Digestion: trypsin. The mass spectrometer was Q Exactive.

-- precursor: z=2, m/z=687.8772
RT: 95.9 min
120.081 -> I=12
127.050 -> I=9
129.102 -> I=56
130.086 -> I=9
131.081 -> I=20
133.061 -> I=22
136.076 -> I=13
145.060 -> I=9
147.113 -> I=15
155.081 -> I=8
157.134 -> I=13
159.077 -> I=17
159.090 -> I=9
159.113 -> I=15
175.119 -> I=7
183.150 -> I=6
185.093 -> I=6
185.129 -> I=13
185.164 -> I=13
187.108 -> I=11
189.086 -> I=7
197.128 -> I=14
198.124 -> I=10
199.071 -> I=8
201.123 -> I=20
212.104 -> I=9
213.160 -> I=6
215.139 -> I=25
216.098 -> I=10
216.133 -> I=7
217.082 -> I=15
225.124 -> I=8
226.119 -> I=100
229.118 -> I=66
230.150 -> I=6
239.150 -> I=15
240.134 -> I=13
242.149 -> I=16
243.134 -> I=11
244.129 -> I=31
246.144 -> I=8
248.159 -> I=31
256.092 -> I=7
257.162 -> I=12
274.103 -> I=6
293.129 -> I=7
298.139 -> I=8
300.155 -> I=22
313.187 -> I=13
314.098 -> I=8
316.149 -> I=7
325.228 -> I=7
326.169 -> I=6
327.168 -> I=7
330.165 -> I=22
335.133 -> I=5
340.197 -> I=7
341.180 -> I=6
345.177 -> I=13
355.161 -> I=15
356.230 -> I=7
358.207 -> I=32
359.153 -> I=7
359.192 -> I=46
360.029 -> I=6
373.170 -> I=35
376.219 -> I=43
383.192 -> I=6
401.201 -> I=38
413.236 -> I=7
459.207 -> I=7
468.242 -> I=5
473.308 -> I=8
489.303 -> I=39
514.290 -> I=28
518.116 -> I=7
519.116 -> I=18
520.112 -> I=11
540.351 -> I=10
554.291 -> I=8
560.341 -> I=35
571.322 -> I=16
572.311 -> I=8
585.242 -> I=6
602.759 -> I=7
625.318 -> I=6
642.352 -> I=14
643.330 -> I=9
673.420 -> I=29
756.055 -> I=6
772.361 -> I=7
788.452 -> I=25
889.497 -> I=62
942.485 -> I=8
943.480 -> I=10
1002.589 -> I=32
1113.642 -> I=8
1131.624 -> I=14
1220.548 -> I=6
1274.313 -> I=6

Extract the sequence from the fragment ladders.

Precursor m/z = 687.8772, charge = 2+, neutral mass = 1373.740 Da.

y series, read from the C-terminus, beginning at water plus a proton (19.018):
y1 147.113: +128.095 = K
y2 248.159: +101.046 = T
y3 376.219: +128.060 = Q
y4 489.303: +113.084 = L/I
y5 560.341: +71.038 = A
y6 673.420: +113.079 = L/I
y7 788.452: +115.032 = D
y8 889.497: +101.045 = T
y9 1002.589: +113.092 = L/I
y10 1131.624: +129.035 = E
Last y ion to whole peptide (MH+): 243.12 = a gap that may be D + K, or R + S (this step gives no order)

b series (read from the N-terminus; start 1.007, a proton):
b2 145.060: +144.053 = a gap that may be G + S (this step gives no order)
b3 244.129: +99.069 = V
b4 373.170: +129.041 = E

Partial sequence: [gap 144.053]VELTDLALQTK. L = Leu or Ile.

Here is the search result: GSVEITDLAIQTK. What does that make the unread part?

Gap 144.053 -> GS (144.053)
The peptide's calculated mass is 1373.740 Da.

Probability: 99%
Peak assignments:
127.050 → b2-H2O
129.102 → y1-H2O
130.086 → y1-NH3
145.060 → b2
147.113 → y1
216.133 → a3
226.119 → b3-H2O
230.150 → y2-H2O
244.129 → b3
248.159 → y2
298.139 → SVE-H2O internal
300.155 → DLA internal
313.187 → AIQ internal
316.149 → SVE internal
330.165 → ITD internal
345.177 → a4
355.161 → b4-H2O
358.207 → y3-H2O
359.192 → y3-NH3
373.170 → b4
376.219 → y3
401.201 → TDLA internal
413.236 → DLAI internal
459.207 → EITD internal
468.242 → b5-H2O
489.303 → y4
560.341 → y5
673.420 → y6
788.452 → y7
889.497 → y8
1002.589 → y9
1131.624 → y10